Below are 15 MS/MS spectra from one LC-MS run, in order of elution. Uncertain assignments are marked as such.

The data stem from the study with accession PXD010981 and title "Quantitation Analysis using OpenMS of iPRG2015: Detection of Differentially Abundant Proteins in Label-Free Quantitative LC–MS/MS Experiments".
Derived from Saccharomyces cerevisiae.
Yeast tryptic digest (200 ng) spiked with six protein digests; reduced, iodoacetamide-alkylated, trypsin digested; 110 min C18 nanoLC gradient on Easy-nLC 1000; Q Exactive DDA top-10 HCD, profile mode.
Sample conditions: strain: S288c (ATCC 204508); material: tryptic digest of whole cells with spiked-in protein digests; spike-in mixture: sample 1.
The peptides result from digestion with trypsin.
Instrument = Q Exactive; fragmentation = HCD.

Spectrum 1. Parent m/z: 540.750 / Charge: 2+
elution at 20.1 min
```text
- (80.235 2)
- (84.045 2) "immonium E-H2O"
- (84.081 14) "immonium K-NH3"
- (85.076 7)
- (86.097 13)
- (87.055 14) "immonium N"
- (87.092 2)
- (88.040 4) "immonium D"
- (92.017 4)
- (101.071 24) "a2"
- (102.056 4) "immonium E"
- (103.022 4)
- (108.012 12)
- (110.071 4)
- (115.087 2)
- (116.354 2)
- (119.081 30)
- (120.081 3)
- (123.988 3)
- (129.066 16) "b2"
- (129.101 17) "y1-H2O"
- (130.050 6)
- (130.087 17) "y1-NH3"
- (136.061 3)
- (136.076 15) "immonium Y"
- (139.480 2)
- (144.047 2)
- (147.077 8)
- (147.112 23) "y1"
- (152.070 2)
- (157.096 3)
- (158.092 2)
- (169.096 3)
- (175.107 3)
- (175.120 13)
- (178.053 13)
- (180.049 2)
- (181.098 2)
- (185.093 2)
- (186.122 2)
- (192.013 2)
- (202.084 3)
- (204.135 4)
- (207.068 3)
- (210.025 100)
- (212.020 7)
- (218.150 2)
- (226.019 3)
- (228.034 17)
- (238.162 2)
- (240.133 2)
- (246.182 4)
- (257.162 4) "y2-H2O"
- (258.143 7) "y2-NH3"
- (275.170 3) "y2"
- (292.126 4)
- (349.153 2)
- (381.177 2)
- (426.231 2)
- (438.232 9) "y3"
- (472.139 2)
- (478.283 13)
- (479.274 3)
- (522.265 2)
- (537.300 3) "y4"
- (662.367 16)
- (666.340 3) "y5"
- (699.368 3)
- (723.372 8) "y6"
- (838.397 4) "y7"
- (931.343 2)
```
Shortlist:
#1 GANDGEVYQK [confident]
Theoretical neutral mass: 1079.4884 Da | Protein's organism: Saccharomyces cerevisiae | Residues whose order the peaks leave open: G1-A2

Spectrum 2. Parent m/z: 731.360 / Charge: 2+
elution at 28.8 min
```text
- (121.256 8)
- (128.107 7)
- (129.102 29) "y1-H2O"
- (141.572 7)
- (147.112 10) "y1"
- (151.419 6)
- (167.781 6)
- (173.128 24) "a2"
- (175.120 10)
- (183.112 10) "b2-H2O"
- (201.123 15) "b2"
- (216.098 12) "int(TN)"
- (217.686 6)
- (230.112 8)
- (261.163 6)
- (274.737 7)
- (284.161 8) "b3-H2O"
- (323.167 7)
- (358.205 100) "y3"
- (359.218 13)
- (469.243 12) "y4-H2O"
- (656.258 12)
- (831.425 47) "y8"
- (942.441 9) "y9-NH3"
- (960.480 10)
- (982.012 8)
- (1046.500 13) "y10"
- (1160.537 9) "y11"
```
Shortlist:
#1 VTTNSQGSSLEPNK [probable]
Theoretical neutral mass: 1460.7107 Da | Protein's organism: Saccharomyces cerevisiae | Residues whose order the peaks leave open: V1-T2, S5-Q6, G7-E11, P12-N13

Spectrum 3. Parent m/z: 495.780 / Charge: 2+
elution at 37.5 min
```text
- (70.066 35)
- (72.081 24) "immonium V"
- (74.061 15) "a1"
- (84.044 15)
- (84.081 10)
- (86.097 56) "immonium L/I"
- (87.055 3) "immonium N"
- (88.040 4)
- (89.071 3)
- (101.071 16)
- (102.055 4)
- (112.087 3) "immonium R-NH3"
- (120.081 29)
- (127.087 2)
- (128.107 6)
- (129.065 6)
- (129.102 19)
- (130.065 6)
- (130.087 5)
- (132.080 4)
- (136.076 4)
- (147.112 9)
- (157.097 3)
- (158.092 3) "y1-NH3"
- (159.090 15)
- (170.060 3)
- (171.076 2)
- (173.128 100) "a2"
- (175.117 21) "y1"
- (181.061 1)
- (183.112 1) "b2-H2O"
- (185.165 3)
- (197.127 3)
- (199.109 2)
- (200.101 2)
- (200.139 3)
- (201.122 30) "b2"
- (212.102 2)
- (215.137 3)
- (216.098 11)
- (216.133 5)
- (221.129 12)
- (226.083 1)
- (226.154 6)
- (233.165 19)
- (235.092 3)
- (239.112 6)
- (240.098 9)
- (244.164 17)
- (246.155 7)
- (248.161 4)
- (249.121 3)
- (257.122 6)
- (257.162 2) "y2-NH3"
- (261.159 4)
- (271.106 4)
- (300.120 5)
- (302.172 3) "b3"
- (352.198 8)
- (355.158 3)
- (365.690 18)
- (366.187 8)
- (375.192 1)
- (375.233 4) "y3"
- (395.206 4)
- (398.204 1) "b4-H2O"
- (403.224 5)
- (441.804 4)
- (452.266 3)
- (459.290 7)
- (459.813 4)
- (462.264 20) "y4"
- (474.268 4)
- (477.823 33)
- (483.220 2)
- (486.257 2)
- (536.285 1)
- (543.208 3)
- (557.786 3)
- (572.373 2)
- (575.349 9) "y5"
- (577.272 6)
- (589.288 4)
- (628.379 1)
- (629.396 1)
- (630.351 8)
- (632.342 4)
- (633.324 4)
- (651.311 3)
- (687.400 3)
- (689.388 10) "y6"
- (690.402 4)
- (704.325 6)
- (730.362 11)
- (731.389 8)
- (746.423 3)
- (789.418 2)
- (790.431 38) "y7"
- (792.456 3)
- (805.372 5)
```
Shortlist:
#1 TVTNISTVR [confident]
Theoretical neutral mass: 989.5506 Da | Protein's organism: Saccharomyces cerevisiae | Residues whose order the peaks leave open: T1-V2, T7-V8

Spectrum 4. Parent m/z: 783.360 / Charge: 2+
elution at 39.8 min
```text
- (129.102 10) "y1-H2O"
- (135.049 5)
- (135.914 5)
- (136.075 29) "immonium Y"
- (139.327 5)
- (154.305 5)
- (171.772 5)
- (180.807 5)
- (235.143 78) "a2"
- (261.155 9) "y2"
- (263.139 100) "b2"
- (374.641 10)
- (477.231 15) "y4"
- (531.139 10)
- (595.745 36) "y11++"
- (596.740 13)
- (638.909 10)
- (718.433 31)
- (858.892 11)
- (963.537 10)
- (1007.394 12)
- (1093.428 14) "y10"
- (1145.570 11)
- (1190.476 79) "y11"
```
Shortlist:
#1 YVIPSNDNGESENK [probable]
Theoretical neutral mass: 1564.7005 Da | Protein's organism: Saccharomyces cerevisiae | Residues whose order the peaks leave open: Y1-V2, S5-E10, S11-E12, N13-K14

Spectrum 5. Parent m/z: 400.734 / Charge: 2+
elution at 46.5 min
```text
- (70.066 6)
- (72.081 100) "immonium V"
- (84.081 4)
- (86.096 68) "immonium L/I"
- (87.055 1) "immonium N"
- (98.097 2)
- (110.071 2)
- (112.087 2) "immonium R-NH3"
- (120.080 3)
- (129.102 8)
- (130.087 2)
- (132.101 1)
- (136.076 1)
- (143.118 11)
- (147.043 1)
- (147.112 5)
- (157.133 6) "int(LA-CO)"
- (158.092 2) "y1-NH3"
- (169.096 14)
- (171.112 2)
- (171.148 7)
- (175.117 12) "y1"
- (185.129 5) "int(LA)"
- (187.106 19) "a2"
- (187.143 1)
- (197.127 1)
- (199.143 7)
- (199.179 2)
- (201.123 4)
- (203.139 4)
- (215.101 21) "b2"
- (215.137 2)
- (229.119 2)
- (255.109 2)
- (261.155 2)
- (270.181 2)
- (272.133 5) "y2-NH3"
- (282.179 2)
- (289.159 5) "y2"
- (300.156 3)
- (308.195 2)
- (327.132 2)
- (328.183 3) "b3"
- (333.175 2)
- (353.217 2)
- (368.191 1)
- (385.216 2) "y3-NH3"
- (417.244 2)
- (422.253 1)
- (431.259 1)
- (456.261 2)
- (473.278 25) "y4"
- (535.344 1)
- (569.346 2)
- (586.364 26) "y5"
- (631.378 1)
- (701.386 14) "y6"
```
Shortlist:
#1 VDLALNR [confident]
Theoretical neutral mass: 799.4552 Da | Protein's organism: Saccharomyces cerevisiae | Residues whose order the peaks leave open: A4-L5

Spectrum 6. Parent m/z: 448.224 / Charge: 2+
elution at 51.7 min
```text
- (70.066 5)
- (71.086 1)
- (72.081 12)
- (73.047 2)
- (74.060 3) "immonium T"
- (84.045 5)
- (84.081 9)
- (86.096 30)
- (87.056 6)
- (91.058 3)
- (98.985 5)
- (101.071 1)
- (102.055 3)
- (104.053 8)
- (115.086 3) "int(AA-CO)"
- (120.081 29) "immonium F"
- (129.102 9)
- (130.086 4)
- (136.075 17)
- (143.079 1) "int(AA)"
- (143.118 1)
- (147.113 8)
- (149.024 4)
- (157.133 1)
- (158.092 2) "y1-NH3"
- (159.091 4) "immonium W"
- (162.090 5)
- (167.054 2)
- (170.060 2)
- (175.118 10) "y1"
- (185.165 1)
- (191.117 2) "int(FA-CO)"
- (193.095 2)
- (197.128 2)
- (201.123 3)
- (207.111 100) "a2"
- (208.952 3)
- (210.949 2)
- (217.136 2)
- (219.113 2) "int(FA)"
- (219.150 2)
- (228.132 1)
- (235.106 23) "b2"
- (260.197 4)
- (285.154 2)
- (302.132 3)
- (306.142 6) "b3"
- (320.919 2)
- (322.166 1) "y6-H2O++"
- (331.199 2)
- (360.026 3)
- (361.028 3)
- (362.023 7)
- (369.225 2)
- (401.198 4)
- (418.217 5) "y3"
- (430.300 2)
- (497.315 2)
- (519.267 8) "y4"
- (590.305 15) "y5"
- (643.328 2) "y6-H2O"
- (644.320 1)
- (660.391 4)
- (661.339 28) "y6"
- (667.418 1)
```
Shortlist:
#1 SFAATGWR [confident]
Theoretical neutral mass: 894.4348 Da | Protein's organism: Saccharomyces cerevisiae | Residues whose order the peaks leave open: S1-F2, G6-W7

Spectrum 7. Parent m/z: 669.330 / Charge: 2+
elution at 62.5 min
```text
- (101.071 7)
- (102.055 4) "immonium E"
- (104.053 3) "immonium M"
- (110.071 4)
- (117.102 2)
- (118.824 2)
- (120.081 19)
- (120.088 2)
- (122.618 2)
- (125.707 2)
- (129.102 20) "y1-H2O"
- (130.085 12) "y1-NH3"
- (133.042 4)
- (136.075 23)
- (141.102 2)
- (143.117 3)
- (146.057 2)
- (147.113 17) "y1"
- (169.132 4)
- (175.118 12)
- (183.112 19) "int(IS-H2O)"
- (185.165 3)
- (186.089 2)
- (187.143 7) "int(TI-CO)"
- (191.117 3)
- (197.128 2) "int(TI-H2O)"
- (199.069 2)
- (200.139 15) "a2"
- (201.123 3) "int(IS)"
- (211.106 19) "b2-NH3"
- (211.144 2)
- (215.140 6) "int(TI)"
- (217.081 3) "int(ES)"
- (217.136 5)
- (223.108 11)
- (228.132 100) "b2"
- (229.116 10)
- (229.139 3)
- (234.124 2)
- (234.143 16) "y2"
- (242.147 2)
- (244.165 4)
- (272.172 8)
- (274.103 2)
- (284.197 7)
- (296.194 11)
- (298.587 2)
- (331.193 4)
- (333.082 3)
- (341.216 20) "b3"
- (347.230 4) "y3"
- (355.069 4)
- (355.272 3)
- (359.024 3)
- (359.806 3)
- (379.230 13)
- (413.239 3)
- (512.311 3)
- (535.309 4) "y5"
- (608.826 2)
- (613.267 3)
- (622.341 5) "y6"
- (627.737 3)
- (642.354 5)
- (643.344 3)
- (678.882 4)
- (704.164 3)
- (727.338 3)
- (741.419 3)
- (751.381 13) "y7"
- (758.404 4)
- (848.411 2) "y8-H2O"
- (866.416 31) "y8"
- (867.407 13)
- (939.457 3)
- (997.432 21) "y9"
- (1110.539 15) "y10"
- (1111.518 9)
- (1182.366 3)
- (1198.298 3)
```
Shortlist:
#1 LNLMDESSTISK [confident]
Theoretical neutral mass: 1336.6544 Da | Protein's organism: Saccharomyces cerevisiae | Residues whose order the peaks leave open: L1-N2, S8-T9

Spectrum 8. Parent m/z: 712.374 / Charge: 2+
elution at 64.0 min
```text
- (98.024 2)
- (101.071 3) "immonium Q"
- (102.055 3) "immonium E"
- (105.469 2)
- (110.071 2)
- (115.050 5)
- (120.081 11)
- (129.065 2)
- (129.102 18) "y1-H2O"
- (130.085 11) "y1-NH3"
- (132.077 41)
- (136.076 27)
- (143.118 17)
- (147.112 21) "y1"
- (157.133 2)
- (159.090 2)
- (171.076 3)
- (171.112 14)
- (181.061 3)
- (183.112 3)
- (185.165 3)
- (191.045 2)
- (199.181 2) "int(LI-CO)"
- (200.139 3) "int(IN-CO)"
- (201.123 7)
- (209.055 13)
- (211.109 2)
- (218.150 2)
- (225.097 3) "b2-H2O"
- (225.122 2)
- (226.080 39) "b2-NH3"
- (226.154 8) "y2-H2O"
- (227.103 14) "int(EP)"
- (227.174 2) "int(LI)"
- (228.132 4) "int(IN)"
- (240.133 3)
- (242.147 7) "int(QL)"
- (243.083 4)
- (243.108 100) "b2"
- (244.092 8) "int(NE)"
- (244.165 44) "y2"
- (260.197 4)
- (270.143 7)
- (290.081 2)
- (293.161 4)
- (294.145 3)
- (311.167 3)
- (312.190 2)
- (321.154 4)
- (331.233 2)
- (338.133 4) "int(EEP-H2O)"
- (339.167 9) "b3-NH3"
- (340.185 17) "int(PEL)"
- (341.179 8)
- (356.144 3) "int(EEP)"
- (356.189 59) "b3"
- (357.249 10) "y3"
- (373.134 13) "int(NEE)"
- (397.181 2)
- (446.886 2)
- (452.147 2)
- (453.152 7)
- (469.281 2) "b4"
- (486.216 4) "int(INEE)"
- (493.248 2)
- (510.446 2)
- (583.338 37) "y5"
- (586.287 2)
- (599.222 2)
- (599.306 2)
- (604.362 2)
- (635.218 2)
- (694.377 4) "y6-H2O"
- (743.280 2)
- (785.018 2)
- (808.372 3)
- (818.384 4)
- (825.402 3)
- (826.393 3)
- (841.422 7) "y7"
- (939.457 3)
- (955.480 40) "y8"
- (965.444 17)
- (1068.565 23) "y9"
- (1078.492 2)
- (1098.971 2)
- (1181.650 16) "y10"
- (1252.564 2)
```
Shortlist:
#1 NQLINEEPELPK [confident]
Theoretical neutral mass: 1422.7355 Da | Protein's organism: Saccharomyces cerevisiae | Residues whose order the peaks leave open: N1-Q2, P8-E9

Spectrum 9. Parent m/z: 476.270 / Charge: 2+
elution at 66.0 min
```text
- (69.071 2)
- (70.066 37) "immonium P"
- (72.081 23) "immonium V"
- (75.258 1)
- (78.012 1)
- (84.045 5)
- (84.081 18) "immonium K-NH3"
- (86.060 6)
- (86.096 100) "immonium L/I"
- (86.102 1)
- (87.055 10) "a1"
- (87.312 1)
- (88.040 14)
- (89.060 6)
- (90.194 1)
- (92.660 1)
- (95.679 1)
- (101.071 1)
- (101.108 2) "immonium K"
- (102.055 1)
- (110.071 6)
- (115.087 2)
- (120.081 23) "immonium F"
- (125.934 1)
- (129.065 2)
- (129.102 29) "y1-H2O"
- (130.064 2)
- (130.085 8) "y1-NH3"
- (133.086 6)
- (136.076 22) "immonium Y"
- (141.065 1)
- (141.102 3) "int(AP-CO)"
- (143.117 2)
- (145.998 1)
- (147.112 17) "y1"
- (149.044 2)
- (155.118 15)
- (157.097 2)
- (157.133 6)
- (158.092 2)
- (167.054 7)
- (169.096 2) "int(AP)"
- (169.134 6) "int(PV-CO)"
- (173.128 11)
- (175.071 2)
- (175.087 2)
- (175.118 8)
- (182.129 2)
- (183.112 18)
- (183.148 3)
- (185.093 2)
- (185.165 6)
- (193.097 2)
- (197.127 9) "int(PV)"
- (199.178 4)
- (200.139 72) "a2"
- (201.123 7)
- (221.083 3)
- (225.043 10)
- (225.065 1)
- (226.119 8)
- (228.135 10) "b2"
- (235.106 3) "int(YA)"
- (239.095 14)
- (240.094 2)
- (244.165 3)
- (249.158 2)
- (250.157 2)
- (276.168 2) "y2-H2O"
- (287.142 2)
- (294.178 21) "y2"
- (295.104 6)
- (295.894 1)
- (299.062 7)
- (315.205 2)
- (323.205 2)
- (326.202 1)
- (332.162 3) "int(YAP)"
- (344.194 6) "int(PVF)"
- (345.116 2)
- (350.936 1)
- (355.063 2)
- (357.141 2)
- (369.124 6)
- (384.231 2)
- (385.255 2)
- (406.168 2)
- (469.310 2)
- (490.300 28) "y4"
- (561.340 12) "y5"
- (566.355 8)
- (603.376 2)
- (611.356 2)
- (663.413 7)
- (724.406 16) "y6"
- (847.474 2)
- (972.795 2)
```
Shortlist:
#1 NLYAPVFK [probable]
Theoretical neutral mass: 950.5226 Da | Protein's organism: Saccharomyces cerevisiae | Residues whose order the peaks leave open: N1-L2, P5-V6

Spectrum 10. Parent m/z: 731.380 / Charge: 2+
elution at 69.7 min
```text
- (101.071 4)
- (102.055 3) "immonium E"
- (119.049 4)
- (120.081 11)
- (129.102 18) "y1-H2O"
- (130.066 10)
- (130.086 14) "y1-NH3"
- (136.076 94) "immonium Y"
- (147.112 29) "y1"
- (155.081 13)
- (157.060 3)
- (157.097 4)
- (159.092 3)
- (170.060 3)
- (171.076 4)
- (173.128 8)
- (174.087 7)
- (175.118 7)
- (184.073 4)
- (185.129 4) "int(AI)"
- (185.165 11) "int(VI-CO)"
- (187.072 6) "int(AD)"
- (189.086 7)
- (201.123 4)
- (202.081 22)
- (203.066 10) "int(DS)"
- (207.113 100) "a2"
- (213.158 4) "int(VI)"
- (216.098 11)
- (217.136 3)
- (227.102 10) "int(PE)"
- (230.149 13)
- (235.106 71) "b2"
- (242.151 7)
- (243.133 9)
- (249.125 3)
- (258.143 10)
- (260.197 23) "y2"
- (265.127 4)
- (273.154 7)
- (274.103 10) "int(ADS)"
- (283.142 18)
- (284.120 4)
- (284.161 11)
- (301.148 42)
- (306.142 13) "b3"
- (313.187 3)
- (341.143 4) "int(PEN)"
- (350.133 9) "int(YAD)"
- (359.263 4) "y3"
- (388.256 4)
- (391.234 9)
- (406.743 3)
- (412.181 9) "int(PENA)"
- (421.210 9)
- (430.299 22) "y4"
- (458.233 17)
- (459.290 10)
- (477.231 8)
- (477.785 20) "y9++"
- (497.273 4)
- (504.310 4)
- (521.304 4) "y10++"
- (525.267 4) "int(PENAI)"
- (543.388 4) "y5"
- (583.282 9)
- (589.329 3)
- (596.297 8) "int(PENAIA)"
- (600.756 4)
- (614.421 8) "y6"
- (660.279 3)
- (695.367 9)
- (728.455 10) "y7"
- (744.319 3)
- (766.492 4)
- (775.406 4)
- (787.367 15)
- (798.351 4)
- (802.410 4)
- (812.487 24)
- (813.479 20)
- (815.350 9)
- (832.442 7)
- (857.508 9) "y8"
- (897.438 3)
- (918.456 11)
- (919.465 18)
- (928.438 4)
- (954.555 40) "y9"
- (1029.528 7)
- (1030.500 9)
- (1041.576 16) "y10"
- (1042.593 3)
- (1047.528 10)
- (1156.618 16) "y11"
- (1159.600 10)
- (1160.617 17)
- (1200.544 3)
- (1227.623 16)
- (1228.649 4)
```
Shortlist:
#1 AYADSPENAIAVIK [confident]
Theoretical neutral mass: 1460.7511 Da | Protein's organism: Saccharomyces cerevisiae | Residues whose order the peaks leave open: A1-Y2

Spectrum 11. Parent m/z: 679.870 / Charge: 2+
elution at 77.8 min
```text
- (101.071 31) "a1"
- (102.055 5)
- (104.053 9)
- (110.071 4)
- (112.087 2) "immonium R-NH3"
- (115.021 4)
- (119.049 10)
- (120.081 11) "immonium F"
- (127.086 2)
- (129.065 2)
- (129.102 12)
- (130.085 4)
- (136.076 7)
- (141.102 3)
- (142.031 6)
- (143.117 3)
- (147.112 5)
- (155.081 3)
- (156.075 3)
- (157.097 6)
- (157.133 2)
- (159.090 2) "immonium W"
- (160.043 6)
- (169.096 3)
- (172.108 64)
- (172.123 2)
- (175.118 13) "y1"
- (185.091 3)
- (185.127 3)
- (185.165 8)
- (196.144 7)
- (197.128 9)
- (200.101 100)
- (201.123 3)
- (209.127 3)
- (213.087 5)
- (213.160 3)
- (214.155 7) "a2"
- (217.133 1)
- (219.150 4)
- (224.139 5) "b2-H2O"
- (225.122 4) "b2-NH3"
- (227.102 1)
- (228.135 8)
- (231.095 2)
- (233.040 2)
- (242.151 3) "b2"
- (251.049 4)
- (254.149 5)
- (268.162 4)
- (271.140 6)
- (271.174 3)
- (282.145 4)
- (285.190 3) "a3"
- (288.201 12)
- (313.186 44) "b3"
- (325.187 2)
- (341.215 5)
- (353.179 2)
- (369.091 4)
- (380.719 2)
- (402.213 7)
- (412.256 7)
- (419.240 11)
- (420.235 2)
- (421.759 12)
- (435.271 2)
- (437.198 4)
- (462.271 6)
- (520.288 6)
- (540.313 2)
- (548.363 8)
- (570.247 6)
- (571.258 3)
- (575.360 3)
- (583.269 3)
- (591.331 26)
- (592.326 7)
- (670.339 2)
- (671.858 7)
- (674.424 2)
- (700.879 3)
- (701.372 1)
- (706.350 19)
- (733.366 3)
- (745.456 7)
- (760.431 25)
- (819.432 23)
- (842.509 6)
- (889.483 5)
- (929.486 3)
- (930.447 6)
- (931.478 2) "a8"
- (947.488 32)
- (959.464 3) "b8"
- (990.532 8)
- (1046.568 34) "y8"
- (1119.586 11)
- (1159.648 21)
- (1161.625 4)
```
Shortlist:
#1 QIAFAWQNKPR [unlikely]

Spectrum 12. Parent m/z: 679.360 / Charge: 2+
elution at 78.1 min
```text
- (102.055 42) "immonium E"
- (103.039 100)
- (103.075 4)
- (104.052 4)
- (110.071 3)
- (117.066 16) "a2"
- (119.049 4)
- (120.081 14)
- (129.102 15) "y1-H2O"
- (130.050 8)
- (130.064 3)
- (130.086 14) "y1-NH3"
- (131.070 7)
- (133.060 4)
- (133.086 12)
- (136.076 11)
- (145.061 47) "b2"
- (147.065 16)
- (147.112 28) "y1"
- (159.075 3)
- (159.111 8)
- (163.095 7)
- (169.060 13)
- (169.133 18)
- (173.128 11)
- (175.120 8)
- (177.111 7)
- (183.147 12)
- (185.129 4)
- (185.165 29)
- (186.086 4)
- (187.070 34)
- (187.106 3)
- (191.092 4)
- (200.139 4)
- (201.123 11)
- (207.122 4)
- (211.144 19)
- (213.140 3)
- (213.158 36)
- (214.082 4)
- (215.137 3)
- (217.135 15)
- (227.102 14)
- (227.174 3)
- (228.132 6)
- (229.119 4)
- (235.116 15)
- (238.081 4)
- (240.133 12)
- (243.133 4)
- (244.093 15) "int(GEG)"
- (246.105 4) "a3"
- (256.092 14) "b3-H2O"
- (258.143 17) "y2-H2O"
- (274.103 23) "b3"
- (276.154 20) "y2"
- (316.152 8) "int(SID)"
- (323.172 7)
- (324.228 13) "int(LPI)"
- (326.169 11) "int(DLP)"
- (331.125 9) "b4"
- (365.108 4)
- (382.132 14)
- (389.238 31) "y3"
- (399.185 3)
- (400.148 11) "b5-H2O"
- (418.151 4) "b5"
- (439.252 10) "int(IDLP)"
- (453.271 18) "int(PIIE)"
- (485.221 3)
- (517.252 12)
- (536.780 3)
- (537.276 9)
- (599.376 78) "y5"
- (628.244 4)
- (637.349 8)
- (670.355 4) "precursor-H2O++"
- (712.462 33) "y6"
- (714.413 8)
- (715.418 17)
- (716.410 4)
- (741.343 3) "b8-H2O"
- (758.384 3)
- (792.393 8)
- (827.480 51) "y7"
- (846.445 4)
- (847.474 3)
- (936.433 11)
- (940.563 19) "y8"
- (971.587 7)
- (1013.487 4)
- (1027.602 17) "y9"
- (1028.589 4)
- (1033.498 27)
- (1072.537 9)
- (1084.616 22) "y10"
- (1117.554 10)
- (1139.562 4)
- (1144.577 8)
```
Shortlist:
#1 SGEGSIDLPIIEK [confident]
Theoretical neutral mass: 1356.7137 Da | Protein's organism: Saccharomyces cerevisiae | Residues whose order the peaks leave open: S1-G2, P9-I10

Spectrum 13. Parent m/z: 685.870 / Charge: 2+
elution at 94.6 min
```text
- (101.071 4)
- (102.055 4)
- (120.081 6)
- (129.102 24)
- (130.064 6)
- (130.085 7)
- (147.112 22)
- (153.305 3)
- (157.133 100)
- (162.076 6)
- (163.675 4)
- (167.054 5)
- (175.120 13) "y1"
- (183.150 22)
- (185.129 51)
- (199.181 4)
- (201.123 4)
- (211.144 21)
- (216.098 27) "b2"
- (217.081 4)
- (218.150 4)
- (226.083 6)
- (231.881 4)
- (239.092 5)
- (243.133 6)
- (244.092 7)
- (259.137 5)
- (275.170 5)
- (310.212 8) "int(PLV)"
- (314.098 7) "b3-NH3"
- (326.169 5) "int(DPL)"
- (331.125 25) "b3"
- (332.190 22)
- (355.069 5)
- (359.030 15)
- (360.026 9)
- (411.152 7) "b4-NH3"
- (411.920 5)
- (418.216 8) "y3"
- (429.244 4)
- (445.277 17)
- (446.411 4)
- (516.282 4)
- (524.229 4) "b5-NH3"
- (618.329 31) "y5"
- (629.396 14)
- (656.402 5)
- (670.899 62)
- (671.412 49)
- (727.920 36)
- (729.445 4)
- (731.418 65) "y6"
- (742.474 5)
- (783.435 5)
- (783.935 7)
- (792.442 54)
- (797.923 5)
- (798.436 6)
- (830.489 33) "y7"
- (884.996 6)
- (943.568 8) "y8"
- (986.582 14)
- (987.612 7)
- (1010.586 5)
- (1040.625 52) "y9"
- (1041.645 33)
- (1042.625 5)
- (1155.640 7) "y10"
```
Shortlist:
#1 TNDPLVLSLGWR [probable]
Theoretical neutral mass: 1369.7354 Da | Protein's organism: Saccharomyces cerevisiae | Residues whose order the peaks leave open: T1-N2, S8-L9, G10-W11

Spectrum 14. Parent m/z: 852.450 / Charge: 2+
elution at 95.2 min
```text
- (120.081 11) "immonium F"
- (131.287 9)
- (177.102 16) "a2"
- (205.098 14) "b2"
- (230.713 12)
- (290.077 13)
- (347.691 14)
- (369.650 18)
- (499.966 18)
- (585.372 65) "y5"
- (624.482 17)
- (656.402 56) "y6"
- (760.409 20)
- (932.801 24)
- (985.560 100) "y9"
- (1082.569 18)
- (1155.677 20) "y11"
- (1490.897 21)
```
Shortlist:
#1 GFETNGLSEIAPSILR [probable]
Theoretical neutral mass: 1702.8890 Da | Protein's organism: Saccharomyces cerevisiae | Residues whose order the peaks leave open: G1-F2, E3-N5, G6-L7, S8-I10, P12-R16

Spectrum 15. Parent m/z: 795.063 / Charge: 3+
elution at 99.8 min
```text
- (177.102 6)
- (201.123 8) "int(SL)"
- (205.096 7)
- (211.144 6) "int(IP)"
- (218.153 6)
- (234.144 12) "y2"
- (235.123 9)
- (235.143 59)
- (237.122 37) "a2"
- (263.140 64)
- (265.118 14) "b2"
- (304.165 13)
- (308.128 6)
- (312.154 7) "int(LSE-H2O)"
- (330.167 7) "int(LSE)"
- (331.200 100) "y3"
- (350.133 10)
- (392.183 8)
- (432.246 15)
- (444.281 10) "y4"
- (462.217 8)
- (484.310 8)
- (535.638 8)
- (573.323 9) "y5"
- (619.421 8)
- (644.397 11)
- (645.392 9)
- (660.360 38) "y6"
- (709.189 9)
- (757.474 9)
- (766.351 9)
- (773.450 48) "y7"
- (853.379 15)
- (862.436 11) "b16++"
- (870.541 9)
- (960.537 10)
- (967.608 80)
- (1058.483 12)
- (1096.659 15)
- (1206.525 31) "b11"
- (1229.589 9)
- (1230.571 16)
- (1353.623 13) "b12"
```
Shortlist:
#1 TYSLYHPSADAFASVLSEIPSK [probable]
Theoretical neutral mass: 2382.1743 Da | Protein's organism: Saccharomyces cerevisiae | Residues whose order the peaks leave open: T1-Y2, S3-A11, A13-V15, S21-K22